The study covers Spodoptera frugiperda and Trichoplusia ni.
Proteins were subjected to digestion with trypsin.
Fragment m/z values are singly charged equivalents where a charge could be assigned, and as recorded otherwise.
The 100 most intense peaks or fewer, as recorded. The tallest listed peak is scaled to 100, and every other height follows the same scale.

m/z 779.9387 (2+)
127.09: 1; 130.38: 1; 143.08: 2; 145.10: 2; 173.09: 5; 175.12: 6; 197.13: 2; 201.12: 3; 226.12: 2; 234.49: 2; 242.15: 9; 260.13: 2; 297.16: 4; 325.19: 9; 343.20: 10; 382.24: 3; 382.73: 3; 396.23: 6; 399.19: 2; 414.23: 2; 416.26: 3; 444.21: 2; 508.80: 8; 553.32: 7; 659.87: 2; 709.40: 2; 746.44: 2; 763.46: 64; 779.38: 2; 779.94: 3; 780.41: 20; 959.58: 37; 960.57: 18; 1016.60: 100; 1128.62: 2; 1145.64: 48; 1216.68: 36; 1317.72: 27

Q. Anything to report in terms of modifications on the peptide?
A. None.

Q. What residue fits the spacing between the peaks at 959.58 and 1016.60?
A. A residue mass of 57.02, that of glycine (G), matches the observed gap of 57.02.

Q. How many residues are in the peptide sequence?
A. It contains 15 residues.

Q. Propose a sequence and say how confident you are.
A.
- AAVTAEGPVPIHQLR (99%)

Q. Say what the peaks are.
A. 143.08 is b2 | 145.10 is TA-CO internal | 173.09 is TA internal | 175.12 is y1 | 197.13 is PV internal | 201.12 is VT internal | 242.15 is b3 | 325.19 is b4-H2O | 343.20 is b4 | 396.23 is b5-H2O | 414.23 is b5 | 416.26 is y3 | 508.80 is y9++ | 553.32 is y4 | 746.44 is y6-NH3 | 763.46 is y6 | 779.94 is prec++ | 959.58 is y8 | 1016.60 is y9 | 1128.62 is y10-NH3 | 1145.64 is y10 | 1216.68 is y11 | 1317.72 is y12

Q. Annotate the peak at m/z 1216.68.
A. The peak at m/z 1216.68 is assigned to y11, which represents the last 11 residues (AEGPVPIHQLR), charge 1+.

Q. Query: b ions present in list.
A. b2, b3, b4 and b5.

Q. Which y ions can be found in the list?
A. y1, y3, y4, y6, y8, y9, y10, y11 and y12.

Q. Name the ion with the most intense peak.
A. That's y9 at m/z 1016.60, in other words the last 9 residues (GPVPIHQLR), charge 1+.